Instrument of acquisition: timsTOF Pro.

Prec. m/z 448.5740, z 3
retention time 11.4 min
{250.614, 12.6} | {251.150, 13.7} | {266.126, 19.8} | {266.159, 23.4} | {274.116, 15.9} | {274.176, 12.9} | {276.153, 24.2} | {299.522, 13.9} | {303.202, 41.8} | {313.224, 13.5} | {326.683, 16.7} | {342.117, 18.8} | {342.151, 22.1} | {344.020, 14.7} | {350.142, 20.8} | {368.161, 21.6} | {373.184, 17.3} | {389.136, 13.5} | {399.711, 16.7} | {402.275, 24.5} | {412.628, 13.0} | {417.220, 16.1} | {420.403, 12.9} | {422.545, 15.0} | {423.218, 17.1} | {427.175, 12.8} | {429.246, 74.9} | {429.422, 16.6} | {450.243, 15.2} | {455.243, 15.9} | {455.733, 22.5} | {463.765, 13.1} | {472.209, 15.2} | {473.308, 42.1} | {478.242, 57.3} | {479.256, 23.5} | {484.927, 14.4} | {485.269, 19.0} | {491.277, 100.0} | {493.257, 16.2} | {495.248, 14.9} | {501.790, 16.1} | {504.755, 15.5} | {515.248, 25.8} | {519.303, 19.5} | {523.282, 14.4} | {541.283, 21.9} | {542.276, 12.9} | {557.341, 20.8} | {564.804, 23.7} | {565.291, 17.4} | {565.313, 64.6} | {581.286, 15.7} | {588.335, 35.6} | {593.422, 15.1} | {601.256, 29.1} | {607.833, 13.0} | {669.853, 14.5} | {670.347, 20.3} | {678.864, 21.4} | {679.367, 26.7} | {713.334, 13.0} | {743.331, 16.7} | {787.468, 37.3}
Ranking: {"NTFGHAKDAVVGK": "very high"}
PTMs: none
Matched intensity: 21%
Bond coverage: 6 of 12
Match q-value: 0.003
From protein: Late embryogenesis abundant protein At3g53040 (LOC101492177, A0A1S3E2A8)
Residues: 97-109
Organism: Cicer arietinum
Termini: one end was not made by the enzyme
Peak assignments:
- y(3), 303.20
- y(4), 402.28
- y(5), 473.31
- y(6), 588.34
- y(8), 787.47
- y(10)^2, 491.28
- internal-GHA, 266.13